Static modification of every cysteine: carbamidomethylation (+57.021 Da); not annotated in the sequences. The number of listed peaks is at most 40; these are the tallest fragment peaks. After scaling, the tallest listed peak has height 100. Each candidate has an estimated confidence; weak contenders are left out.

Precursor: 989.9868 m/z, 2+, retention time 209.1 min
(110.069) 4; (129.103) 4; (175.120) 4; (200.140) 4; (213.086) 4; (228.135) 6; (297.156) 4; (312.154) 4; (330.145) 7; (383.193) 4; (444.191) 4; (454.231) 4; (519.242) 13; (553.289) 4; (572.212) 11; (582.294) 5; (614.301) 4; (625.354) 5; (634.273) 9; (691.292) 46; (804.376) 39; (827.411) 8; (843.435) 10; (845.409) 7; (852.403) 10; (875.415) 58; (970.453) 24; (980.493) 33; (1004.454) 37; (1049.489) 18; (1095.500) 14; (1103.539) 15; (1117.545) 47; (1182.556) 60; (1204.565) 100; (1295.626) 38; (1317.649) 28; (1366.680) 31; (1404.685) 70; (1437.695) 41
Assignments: [(519.242, "y4"), (634.273, "y5"), (691.292, "y6"), (804.376, "y7"), (875.415, "y8"), (1004.454, "y9"), (1117.545, "y10"), (1204.565, "y11"), (1317.649, "y12"), (1404.685, "y13"), (228.135, "b2"), (129.103, "y1-H2O"), (297.156, "b3-H2O"), (444.191, "b4-H2O"), (845.409, "b8-NH3"), (200.140, "a2")]
Proposed sequence: NLSM[Oxidation]LSLSLEALGDEQDK 99%
PTMs: oxidation on M4
Theoretical neutral mass: 1977.9565 Da
Intensity explained: 57%
Cleavages seen: 11 of 17
Residues the ladder does not order: N1-L2, S3-L5, E15-K18

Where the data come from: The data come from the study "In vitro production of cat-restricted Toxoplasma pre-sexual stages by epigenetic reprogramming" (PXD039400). The study's record names Homo sapiens and Toxoplasma gondii RH. Sample details: strain: RH AP2XII-1 mAID / AP2XI-2 mAID; material: infected human foreskin fibroblast cells; genotype: AP2XII-1 and AP2XI-2 conditional double knockdown (auxin-inducible degron); treatment: indole-3-acetic acid (AP2 depletion); time: 48 h; medium: DMEM with 10% fetal bovine serum. Proteins were subjected to digestion with trypsin. Measured on Q Exactive HF.